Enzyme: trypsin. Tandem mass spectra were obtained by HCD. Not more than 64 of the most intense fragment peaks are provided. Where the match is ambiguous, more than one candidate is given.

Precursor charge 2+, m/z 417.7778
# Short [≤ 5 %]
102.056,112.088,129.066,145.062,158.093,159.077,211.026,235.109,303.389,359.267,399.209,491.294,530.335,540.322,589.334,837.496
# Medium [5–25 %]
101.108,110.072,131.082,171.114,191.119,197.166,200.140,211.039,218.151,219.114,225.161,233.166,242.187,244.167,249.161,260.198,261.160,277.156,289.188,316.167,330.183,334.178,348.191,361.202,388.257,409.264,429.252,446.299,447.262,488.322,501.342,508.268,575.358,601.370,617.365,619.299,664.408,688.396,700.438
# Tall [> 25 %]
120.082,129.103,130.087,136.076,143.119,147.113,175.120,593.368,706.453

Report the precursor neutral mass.
Taking the proton mass 1.00728 off the m/z and then multiplying by 2 gives 833.541 Da.

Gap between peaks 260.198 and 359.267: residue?
They sit 99.069 apart, and that matches valine (V) (residue mass 99.068).

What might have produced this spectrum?
KIFSVLK - high

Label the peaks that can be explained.
147.113 -> y1 | 260.198 -> y2 | 359.267 -> y3 | 446.299 -> y4 | 593.368 -> y5 | 706.453 -> y6 | 242.187 -> b2 | 575.358 -> b5 | 129.103 -> y1-H2O | 130.087 -> y1-NH3 | 225.161 -> b2-NH3 | 101.108 -> a1 | 409.264 -> prec-NH3++ | 316.167 -> int(FSV-H2O) | 330.183 -> int(IFS-H2O) | 334.178 -> int(FSV) | 348.191 -> int(IFS) | 447.262 -> int(IFSV) | 120.082 -> imm. F

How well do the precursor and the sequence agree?
m/z calculated: 417.7760. Resulting error: +4.3 ppm.